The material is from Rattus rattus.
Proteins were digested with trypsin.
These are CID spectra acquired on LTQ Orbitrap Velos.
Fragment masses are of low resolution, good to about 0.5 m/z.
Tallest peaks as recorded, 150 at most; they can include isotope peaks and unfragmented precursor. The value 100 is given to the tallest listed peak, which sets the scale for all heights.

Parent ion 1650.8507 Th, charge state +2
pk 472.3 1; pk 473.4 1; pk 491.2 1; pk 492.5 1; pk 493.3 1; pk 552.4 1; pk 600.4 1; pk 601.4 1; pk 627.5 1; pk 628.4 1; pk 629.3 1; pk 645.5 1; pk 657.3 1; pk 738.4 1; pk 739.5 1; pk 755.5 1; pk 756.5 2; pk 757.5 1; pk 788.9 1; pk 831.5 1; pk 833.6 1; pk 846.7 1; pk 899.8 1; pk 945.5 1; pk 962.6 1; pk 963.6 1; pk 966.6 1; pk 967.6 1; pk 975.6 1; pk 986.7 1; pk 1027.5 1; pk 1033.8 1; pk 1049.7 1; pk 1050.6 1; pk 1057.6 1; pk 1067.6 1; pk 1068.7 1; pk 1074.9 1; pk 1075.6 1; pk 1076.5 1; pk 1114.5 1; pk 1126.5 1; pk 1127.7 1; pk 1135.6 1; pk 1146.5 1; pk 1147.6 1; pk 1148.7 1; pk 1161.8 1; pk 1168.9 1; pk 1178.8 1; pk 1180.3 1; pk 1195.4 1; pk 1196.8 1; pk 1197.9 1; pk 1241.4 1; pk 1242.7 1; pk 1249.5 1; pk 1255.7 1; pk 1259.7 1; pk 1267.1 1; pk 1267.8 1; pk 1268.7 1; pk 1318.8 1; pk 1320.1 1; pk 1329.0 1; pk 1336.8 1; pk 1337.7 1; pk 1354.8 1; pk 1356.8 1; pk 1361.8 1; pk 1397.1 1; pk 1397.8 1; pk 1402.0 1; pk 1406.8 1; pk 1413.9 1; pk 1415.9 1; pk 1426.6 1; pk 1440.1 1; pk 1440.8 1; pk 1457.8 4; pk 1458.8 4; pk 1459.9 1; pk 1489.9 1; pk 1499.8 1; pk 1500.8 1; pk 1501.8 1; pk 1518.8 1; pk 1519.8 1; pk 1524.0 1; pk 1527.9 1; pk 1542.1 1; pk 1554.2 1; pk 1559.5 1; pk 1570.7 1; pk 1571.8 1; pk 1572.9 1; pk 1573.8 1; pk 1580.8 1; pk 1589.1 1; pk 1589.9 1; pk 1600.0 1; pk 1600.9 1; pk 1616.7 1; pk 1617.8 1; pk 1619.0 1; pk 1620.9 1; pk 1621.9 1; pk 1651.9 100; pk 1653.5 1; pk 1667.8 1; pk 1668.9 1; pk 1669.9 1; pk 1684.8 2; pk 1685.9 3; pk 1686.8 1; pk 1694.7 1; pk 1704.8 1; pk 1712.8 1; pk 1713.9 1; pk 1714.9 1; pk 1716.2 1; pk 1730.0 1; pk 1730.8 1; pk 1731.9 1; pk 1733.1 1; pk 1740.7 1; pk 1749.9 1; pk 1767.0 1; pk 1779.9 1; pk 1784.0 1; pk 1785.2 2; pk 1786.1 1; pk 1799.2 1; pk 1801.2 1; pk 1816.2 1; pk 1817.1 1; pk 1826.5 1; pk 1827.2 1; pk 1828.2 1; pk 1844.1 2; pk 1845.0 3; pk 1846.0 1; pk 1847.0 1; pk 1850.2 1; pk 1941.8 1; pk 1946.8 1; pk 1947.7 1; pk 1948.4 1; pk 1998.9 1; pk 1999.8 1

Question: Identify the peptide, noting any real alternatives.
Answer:
- (itraq8)-ADHQPLTEASYVNLPTIALC(cam)NTDSPLR 90%

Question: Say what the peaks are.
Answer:
472.3,y4
491.2,b2
600.4,a3
628.4,b3
629.3,b3 isotope
738.4,b4-H2O
739.5,b4-H2O isotope
756.5,b4
757.5,b4 isotope
945.5,y8-NH3
962.6,y8
963.6,y8 isotope
966.6,b6
967.6,b6 isotope
1049.7,b7-H2O
1050.6,b7-NH3
1067.6,b7
1075.6,y9
1076.5,y9 isotope
1146.5,y10
1147.6,y10 isotope
1178.8,b8-H2O
1196.8,b8
1197.9,b8 isotope
1242.7,y11-NH3
1259.7,y11
1267.8,b9
1268.7,b9 isotope
1336.8,b10-H2O
1354.8,b10
1440.8,y13-NH3
1457.8,y13
1458.8,y13 isotope
1489.9,a11
1499.8,b11-H2O
1500.8,b11-NH3
1501.8,b11-NH3 isotope
1570.7,y14
1571.8,y14 isotope
1600.0,b12-NH3
1600.9,b12-NH3 isotope
1616.7,b12
1667.8,y15-NH3
1668.9,y15-NH3 isotope
1684.8,y15
1712.8,b13-H2O
1713.9,b13-NH3
1714.9,b13-NH3 isotope
1730.8,b13
1731.9,b13 isotope
1767.0,y16-NH3
1784.0,y16
1844.1,b14

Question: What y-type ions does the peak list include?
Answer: y4, y8, y9, y10, y11, y13, y14, y15 and y16.

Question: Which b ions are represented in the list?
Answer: b2, b3, b4, b6, b7, b8, b9, b10, b12, b13 and b14.

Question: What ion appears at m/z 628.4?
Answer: m/z 628.4 represents b3, namely the first 3 residues (ADH), charge 1+.

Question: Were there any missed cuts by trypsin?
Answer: None.